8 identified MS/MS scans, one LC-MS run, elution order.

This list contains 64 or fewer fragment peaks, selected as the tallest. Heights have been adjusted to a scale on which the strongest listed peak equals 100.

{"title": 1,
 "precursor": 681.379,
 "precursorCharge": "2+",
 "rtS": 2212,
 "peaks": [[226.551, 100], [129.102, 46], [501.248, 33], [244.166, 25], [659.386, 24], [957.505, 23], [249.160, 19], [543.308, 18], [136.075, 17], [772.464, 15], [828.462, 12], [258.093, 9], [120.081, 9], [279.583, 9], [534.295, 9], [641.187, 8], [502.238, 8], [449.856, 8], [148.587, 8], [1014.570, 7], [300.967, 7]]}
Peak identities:
- y1-H2O, 129.102
- Y immonium, 136.075
- y2, 244.166
- a2, 249.160
- y4, 501.248
- b4, 534.295
- y9++, 543.308
- y7, 828.462
- y8, 957.505
Best candidate: IYKETLLPC[Carbamidomethyl]PK
Est. probability: 99%
Alternatives: -
Theoretical neutral mass: 1360.7425 Da

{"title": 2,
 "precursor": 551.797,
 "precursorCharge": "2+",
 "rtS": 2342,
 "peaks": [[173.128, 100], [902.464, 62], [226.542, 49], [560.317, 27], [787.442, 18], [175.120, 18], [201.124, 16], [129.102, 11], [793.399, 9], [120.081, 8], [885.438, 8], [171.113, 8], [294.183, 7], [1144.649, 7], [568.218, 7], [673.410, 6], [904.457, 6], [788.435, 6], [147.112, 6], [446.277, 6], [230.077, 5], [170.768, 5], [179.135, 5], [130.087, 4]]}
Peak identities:
- a2, 173.128
- y1, 175.120
- b2, 201.124
- internal DN, 230.077
- y4, 446.277
- y5, 560.317
- y6, 673.410
- y7, 787.442
- y8-NH3, 885.438
- y8, 902.464
Best candidate: SIDNINSALR
Est. probability: 99%
Alternatives: -
Theoretical neutral mass: 1101.5778 Da
Protein match: NADP-dependent oxidoreductase domain-containing protein (FOMPIDRAFT_1021199, S8EM75)

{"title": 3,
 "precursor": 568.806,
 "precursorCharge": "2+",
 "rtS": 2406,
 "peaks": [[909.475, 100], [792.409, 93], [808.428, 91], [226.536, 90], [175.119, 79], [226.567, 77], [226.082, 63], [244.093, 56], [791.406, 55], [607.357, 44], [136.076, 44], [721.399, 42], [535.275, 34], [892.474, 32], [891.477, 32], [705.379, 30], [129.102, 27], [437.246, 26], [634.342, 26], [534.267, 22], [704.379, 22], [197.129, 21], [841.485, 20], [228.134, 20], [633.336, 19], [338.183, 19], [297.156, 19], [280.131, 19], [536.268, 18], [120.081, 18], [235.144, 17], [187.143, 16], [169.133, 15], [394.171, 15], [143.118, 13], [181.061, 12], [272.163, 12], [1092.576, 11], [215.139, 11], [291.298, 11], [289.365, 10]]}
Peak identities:
- Y immonium, 136.076
- y1, 175.119
- internal LT-CO, 187.143
- internal LT-H2O, 197.129
- internal LT, 215.139
- b3, 228.134
- internal GLT, 272.163
- y2, 338.183
- y3, 437.246
- y5, 607.357
- y6-NH3, 704.379
- y6, 721.399
- y7-NH3, 791.406
- y7, 808.428
- y8-H2O, 891.477
- y8-H2O M+1, 892.474
- y8, 909.475
Best candidate: GGLTSNGLVYR
Est. probability: 99%
Alternatives: -
Theoretical neutral mass: 1135.5986 Da

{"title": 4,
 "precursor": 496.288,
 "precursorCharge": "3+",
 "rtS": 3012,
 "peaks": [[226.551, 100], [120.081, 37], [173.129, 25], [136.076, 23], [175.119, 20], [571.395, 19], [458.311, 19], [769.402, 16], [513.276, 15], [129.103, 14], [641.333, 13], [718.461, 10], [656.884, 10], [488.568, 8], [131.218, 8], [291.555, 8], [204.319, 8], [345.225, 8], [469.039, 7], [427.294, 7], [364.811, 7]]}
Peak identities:
- b2-NH3++, 120.081
- y1, 175.119
- y3, 345.225
- y4, 458.311
- b5, 513.276
- y5, 571.395
- b6, 641.333
- b12++, 656.884
- y6, 718.461
- b7, 769.402
Best candidate: VRDAAQQFILVAR
Est. probability: 99%
Alternatives: -
Theoretical neutral mass: 1485.8416 Da

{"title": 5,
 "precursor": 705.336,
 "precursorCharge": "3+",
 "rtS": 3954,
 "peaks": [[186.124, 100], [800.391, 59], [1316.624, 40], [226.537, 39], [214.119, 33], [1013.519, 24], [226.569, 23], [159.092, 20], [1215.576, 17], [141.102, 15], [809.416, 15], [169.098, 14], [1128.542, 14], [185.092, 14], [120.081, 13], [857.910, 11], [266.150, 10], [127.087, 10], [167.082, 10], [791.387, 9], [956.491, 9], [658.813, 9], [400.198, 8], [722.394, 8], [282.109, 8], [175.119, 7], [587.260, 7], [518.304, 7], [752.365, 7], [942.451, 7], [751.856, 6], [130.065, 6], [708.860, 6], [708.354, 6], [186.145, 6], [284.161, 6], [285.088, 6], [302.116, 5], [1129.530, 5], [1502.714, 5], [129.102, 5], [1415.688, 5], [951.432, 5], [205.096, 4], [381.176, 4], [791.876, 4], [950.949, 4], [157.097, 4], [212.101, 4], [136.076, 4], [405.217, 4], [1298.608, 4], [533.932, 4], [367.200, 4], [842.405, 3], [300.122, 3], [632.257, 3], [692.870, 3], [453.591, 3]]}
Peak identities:
- F immonium, 120.081
- internal PS-CO, 157.097
- W immonium, 159.092
- internal PS-H2O, 167.082
- y1, 175.119
- internal PS, 185.092
- a2, 186.124
- internal GF, 205.096
- b2, 214.119
- internal PSV-H2O, 266.150
- internal DPS-H2O, 282.109
- internal PSV, 284.161
- internal DPS, 300.122
- internal WD, 302.116
- b3, 400.198
- y7++, 405.217
- y4, 518.304
- y12++, 658.813
- y13++, 708.354
- y13++ M+1, 708.860
- y6, 722.394
- y14++, 751.856
- y14++ M+1, 752.365
- y15-H2O++, 791.387
- y15-NH3++, 791.876
- y15++, 800.391
- y7, 809.416
- y16++, 857.910
- y17++, 950.949
- y8, 956.491
- y9, 1013.519
- y10, 1128.542
- y11, 1215.576
- y12-H2O, 1298.608
- y12, 1316.624
- y13, 1415.688
- y14, 1502.714
Best candidate: NVWDPSVTSDGFSGFSQKR
Est. probability: 99%
Alternatives: -
Theoretical neutral mass: 2112.9865 Da
Protein match: Glycoside hydrolase family 92 protein (FOMPIDRAFT_131733, S8G2M2)

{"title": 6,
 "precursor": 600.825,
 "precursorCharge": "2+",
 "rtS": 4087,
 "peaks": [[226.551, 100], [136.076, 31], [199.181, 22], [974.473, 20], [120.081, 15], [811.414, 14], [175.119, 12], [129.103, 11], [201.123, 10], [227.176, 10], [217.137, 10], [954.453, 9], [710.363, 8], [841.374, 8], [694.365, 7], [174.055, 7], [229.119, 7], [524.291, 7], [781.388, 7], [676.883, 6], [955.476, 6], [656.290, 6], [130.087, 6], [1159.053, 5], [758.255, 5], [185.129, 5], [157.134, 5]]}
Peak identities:
- Y immonium, 136.076
- y1, 175.119
- a2, 199.181
- b2, 227.176
- y5, 710.363
- y6, 811.414
- y7, 974.473
Best candidate: ILYTWYVSR
Est. probability: 99%
Alternatives: -
Theoretical neutral mass: 1199.6339 Da
Protein match: Uncharacterized protein (FOMPIDRAFT_1116789, S8FY17)

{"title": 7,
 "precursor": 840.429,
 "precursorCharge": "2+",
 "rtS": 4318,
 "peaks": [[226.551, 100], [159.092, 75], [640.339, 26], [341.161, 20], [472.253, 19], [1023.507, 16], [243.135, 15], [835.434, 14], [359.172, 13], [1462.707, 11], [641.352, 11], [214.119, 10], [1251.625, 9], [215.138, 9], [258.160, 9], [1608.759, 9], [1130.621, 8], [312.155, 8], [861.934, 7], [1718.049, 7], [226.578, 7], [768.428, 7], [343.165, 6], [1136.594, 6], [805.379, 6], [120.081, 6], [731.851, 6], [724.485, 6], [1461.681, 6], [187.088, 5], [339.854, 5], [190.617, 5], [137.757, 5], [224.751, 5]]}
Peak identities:
- a2, 215.138
- b2, 243.135
- b3-H2O, 312.155
- y7, 835.434
- y9, 1023.507
- y10, 1136.594
- y11, 1251.625
Best candidate: IESVDLSTPLTYADR
Est. probability: 90%
Alternatives: -
Theoretical neutral mass: 1678.8414 Da
Probable second peptide in the scan: ATWVGGVELFSDEYAQKPAPNGGK (3+), giving b3 359.172, y5 472.253, y7 640.339, y15 1608.759

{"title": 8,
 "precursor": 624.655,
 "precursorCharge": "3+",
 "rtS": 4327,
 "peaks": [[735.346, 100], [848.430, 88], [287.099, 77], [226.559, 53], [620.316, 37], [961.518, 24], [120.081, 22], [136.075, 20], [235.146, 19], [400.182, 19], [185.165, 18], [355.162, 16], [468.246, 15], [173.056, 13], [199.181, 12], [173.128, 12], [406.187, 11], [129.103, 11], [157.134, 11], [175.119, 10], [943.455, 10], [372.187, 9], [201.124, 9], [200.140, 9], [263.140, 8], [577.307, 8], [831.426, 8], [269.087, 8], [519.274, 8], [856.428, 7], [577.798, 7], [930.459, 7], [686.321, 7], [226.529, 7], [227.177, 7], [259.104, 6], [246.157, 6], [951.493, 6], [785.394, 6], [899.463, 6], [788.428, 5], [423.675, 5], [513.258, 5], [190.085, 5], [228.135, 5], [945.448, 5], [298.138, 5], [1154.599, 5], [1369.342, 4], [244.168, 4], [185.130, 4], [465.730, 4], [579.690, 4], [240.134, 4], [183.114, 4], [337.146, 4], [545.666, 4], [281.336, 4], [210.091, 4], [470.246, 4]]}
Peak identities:
- Y immonium, 136.075
- y1, 175.119
- a2, 235.146
- y2, 246.157
- b2, 263.140
- y11++, 577.307
- y6, 686.321
- y7, 785.394
- y8, 856.428
- y9, 943.455
Best candidate: YVLLDDPLSAVDSHTAR
Est. probability: 90%
Alternatives: -
Theoretical neutral mass: 1870.9425 Da
Probable second peptide in the scan: DGNLLDTLC[Carbamidomethyl]AR (2+), giving b2 173.056, b3 287.099, b4 400.182, y3 406.187, y4 519.274, y5 620.316, y6 735.346, y7 848.430, y8 961.518

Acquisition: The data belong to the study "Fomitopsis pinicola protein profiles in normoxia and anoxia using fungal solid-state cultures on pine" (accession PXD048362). Species of origin: Fomitopsis pinicola. Proteolysis was carried out with trypsin. Data were collected on Orbitrap Exploris 480.